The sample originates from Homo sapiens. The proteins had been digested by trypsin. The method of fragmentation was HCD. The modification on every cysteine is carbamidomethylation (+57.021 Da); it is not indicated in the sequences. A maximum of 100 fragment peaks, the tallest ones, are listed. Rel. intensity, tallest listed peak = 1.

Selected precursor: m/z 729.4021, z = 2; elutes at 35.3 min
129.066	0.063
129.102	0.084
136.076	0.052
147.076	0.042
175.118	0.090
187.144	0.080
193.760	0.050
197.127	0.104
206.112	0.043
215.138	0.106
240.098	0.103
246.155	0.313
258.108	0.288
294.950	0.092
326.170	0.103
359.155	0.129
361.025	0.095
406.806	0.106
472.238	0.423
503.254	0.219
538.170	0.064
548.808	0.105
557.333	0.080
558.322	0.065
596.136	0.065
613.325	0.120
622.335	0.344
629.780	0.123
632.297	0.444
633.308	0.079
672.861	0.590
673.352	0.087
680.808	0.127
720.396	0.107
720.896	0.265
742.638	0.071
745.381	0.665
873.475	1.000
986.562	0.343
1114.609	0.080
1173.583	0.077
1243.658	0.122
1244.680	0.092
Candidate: ITEQIKIEQEAR 99%
PTMs: none
Error: +0.7 ppm
Intensity explained: 76%
Cleavages seen: 10 of 11
Protein match: Transmembrane and coiled-coil domains protein 2 (TMCC2, O75069)
Organism: Homo sapiens
Residues the ladder does not order: Q9-E10
Marked peaks:
175.118	y1
187.144	a2
197.127	b2-H2O
215.138	b2
240.098	int EQ-H2O
246.155	y2
258.108	int EQ
326.170	b3-H2O
359.155	int TEQ
472.238	b4
503.254	y4
548.808	y9-H2O++
613.325	y10-H2O++
622.335	y10++
632.297	y5
672.861	y11++
720.396	prec-H2O++
745.381	y6
873.475	y7
986.562	y8
1114.609	y9
1243.658	y10